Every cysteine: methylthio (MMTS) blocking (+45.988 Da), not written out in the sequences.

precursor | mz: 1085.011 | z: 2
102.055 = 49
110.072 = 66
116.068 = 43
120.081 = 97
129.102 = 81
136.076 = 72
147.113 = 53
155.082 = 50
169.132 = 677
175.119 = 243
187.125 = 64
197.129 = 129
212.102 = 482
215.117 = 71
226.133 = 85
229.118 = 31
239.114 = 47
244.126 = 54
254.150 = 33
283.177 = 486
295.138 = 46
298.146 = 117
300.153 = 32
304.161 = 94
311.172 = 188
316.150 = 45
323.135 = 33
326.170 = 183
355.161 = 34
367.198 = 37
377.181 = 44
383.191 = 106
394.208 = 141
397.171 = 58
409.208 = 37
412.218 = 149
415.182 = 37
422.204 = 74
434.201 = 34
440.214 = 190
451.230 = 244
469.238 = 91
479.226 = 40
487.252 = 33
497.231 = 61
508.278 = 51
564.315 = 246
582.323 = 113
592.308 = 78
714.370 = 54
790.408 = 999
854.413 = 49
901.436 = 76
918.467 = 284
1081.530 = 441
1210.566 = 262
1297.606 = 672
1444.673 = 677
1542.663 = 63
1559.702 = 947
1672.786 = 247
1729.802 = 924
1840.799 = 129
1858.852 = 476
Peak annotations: imm. E = 102.06 | imm. F = 120.08 | imm. Y = 136.08 | GP internal = 155.08 | PV-CO internal = 169.13 | y1 = 175.12 | PV internal = 197.13 | b3 = 212.10 | VE internal = 229.12 | GPV internal = 254.15 | a4 = 283.18 | EGL internal = 300.15 | y2 = 304.16 | b4 = 311.17 | PVE internal = 326.17 | QPE internal = 355.16 | GPVE internal = 383.19 | a5 = 412.22 | EGLD internal = 415.18 | b5-H2O = 422.20 | y3-NH3 = 434.20 | b5 = 440.21 | y3 = 451.23 | a6 = 469.24 | b6-H2O = 479.23 | PELF internal = 487.25 | b6 = 497.23 | y4 = 564.32 | b7-H2O = 592.31 | y6 = 790.41 | y7-NH3 = 901.44 | y7 = 918.47 | y8 = 1081.53 | y9 = 1210.57 | y10 = 1297.61 | y11 = 1444.67 | y12-NH3 = 1542.66 | y12 = 1559.70 | y13 = 1672.79 | y14 = 1729.80 | y15 = 1858.85
Best match: GGPVEGLDFSEYQPELFER
How sure: 99%
Molecular formula: C98H141N23O33
Theoretical neutral mass: 2168.0062 Da
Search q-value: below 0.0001
From protein: Collagen alpha-3(VI) chain (COL6A3, P15989)
Neutral mass: 2168.007 Da
Residues the ladder does not order: G1-P3, P14-E15

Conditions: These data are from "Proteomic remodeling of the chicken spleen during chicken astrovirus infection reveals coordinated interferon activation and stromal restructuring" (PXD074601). Sample organism: Gallus gallus. The sample: strain: specific-pathogen-free White Leghorn; material: spleen; time: 4 days post-infection. Enzyme: trypsin. Spectra from Q Exactive.